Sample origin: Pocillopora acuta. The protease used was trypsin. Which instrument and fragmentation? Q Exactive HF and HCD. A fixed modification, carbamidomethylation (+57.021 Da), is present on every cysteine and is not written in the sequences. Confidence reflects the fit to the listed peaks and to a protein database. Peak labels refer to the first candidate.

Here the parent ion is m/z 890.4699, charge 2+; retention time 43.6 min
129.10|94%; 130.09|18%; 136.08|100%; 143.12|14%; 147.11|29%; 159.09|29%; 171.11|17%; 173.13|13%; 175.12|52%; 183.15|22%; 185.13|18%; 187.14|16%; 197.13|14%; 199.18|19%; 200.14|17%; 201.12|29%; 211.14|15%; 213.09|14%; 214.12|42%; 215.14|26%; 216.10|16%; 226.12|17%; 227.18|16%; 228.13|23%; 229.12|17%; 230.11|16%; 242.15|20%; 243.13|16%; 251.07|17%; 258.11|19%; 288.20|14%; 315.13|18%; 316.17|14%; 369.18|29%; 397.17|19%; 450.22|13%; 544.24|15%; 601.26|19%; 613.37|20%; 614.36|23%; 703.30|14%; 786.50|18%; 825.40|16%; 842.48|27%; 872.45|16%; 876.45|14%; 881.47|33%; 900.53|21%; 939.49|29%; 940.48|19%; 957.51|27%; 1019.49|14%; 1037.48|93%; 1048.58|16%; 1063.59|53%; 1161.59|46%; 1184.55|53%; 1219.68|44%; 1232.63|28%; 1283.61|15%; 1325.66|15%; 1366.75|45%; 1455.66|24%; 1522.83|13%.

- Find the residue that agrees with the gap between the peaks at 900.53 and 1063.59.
  A difference of 163.06 is observed; it matches tyrosine (Y), residue mass 163.06.

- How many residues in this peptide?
  It contains 17 residues.

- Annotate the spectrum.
  y1 +R = 175.12; y2 +L = 288.20; y9 = 900.53; y10 +Y = 1063.59; y12 +GV = 1219.68; y13 +F = 1366.75; y15 +GV = 1522.83; b2 +QE = 258.11; b3 +G = 315.13; b4-NH3 = 397.17; b5-NH3 = 544.24; b6-NH3 = 601.26; a2 = 230.11; p-H2O(2+) = 881.47; internal SAG = 216.10; internal AGL = 242.15; immonium Y = 136.08

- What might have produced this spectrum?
  QEGVFGVYNGLSAGLLR
Posterior probability: 99%